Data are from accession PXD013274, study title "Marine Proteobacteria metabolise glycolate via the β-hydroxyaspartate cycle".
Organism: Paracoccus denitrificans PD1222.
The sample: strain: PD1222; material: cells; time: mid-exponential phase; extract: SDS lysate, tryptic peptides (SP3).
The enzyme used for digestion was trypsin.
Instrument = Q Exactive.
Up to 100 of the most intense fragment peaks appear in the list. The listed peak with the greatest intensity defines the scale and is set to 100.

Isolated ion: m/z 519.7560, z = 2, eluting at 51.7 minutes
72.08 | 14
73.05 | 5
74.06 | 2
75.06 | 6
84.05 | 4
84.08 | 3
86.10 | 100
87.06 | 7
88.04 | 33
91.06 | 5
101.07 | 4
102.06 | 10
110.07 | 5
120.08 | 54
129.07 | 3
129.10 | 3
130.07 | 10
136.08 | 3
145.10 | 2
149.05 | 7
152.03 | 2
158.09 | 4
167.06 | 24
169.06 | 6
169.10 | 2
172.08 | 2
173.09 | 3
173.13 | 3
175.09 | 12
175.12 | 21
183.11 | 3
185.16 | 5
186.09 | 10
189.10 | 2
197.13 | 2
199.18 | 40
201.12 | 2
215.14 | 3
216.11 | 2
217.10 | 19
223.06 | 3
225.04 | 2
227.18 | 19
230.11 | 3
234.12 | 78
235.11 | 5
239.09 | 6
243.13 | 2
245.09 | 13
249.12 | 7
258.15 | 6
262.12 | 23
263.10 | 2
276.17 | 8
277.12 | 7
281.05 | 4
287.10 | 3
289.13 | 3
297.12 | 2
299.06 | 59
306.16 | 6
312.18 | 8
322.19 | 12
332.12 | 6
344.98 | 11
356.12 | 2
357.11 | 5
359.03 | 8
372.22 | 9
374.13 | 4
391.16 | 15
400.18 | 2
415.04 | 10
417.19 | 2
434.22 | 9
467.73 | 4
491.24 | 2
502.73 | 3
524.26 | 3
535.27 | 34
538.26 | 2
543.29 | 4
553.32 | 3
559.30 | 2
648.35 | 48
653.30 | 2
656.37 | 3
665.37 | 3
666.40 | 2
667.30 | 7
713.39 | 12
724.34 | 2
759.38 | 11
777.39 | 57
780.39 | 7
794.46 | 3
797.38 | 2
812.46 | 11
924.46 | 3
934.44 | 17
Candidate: NFELTQMR [99%]
Modifications: none
Calculated mass: 1037.4964 Da
Mass error: +1.0 ppm
Matched intensity: 51%
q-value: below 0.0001
Protein match: NlpA lipoprotein (Pden_0036, A1AY09)
Neutral mass: 1037.497 Da
Residues whose order the peaks leave open: none
Annotated peaks: {"Imm-T": 74.06, "Imm-E-H2O": 84.05, "Imm-L/I": 86.10, "a1": 87.06, "Imm-Q": 101.07, "Imm-E": 102.06, "Imm-F": 120.08, "y1-NH3": 158.09, "y1": 175.12, "LT-H2O internal": 197.13, "LT internal": 215.14, "TQ internal": 230.11, "a2": 234.12, "EL internal": 243.13, "b2-NH3": 245.09, "FE-CO internal": 249.12, "b2": 262.12, "FE internal": 277.12, "y2-NH3": 289.13, "y2": 306.16, "b3-NH3": 374.13, "b3": 391.16, "y3-NH3": 417.19, "y3": 434.22, "y4": 535.27, "y5": 648.35, "y6-H2O": 759.38, "y6": 777.39, "y7": 924.46}
Probably mixed in: LIVGLGNPGAK [z=2] - b2 227.18, y4 372.22, y6 543.29, y7 656.37, y8 713.39, y9 812.46